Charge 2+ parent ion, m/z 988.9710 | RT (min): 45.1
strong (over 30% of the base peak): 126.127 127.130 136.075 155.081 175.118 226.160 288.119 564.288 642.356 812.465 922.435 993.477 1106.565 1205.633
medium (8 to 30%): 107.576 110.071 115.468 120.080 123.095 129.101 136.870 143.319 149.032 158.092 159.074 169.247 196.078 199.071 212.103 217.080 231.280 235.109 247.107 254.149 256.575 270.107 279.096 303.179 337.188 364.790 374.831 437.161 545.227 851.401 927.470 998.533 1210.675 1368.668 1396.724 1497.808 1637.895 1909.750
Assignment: TGYDTAYVLAAGTEGFANR
Confidence in the match: 99%
Mods: none | Chemical formula: C87H129N23O30 | Calculated mass: 1975.9276 Da | Bond coverage: 10 of 18 | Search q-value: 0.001 | Protein match: alpha-galactosidase (KCV87_24995, A0AA45L3H0) | Position in protein: 191-209 | Taxon: Actinosynnema pretiosum | Observed mass: 1975.927 Da
Fragment ions: 120.080: immonium F, 136.075: immonium Y, 158.092: y1-NH3, 159.074: b2, 175.118: y1, 270.107: DTA-H2O internal, 288.119: DTA internal, 437.161: b4, 564.288: y5, 851.401: y8, 922.435: y9, 993.477: y10, 1106.565: y11, 1205.633: y12, 1368.668: y13

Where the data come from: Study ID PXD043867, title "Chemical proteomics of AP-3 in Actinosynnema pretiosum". Sample: Actinosynnema pretiosum. Mycelial lysate incubated with probe, UV 365 nm crosslinking, click to biotin-azide, streptavidin enrichment, on-bead trypsin digestion, TMT 126 (dead-YNE) / 127 (QG-YNE) labelling; nanoLC PepMap C18, Orbitrap Fusion Lumos. Sample details: strain: ATCC 31280; material: mycelium cell lysate; genotype: wild type; extract: photoaffinity probe pull-down, streptavidin enrichment; tmt mix: dead-YNE control probe (126) and QG-YNE AP-3 probe (127). Digestion: trypsin. The measurements used Orbitrap Fusion Lumos as the mass spectrometer and HCD for fragmentation.